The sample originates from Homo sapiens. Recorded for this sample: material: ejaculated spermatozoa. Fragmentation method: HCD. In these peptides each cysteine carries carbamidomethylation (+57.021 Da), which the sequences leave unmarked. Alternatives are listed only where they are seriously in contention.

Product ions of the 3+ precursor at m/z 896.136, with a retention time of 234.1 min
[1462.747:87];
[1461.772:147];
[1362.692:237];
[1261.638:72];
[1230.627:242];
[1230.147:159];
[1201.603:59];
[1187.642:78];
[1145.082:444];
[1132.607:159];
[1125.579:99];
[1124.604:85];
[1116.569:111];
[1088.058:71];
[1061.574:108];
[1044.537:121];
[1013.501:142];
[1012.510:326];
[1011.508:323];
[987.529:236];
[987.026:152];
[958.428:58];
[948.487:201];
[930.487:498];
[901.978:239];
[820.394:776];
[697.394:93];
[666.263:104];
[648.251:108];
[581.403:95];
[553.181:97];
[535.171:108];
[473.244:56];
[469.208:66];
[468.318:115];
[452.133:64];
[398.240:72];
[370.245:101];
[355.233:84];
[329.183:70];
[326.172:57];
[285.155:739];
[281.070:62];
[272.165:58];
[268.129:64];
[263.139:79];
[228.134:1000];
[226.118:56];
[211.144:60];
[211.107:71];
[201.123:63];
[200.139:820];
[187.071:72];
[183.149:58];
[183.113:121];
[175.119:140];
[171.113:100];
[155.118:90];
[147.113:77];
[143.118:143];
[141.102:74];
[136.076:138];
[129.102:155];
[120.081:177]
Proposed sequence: NIGIGGSDLGPLMVTEALKPYSSGGPR - 0.99
Theoretical neutral mass: 2685.3796 Da
Matched intensity: 68%
Cleavages seen: 18 of 26
Source protein: Glucose-6-phosphate isomerase (GPI, P06744)
Organism: Homo sapiens
Observed mass: 2685.386 Da
Order taken from the database: N1-I2, P11-M13, P20-S22, S23-P26
Identified fragments:
| m/z | ion |
|---|---|
| 175.119 | y1 |
| 473.244 | y5 |
| 820.394 | y8 |
| 948.487 | y9 |
| 1061.574 | y10 |
| 1132.607 | y11 |
| 1261.638 | y12 |
| 1362.692 | y13 |
| 1461.772 | y14 |
| 901.978 | y17^2+ |
| 930.487 | y18^2+ |
| 987.026 | y19^2+ |
| 1044.537 | y20^2+ |
| 1088.058 | y21^2+ |
| 1116.569 | y22^2+ |
| 1145.082 | y23^2+ |
| 1230.147 | y25^2+ |
| 228.134 | b2 |
| 285.155 | b3 |
| 398.240 | b4 |
| 211.107 | b2-NH3 |
| 268.129 | b3-NH3 |
| 200.139 | a2 |
| 370.245 | a4 |
| 143.118 | int(IG-CO) |
| 171.113 | int(IG) |
| 183.113 | int(VT-H2O) |
| 183.149 | int(PL-CO) |
| 201.123 | int(VT) |
| 211.144 | int(PL) |
| 136.076 | immonium Y |
| 987.529 | y19^2+ iso1 |